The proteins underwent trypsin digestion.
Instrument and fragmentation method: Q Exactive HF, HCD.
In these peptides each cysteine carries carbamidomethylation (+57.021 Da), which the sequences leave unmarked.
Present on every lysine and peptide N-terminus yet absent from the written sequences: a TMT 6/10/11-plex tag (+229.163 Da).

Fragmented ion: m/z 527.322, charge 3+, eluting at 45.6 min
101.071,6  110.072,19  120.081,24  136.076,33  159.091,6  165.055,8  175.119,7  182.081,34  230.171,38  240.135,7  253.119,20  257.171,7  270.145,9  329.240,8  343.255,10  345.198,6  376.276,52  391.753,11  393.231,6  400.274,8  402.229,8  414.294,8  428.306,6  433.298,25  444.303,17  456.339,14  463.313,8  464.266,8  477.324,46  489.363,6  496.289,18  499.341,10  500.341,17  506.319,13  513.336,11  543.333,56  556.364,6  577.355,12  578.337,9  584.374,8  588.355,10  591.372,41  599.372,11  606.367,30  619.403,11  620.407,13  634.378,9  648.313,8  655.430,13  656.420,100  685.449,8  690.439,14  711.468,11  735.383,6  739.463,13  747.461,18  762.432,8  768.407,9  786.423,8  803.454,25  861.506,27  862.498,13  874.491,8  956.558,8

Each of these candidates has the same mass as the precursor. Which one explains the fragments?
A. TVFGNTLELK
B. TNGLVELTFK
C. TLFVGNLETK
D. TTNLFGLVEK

Choice C, TLFVGNLETK. Count of matched b and y ions: 4 for A, 2 for B, 8 for C and 1 for D.

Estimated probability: 99%
Fragment ions:
* 120.08 = imm. F
* 230.17 = intact tag
* 376.28 = y1
* 444.30 = b2
* 477.32 = y2
* 588.36 = y3-H2O
* 591.37 = b3
* 606.37 = y3
* 690.44 = b4
* 747.46 = b5
* 861.51 = b6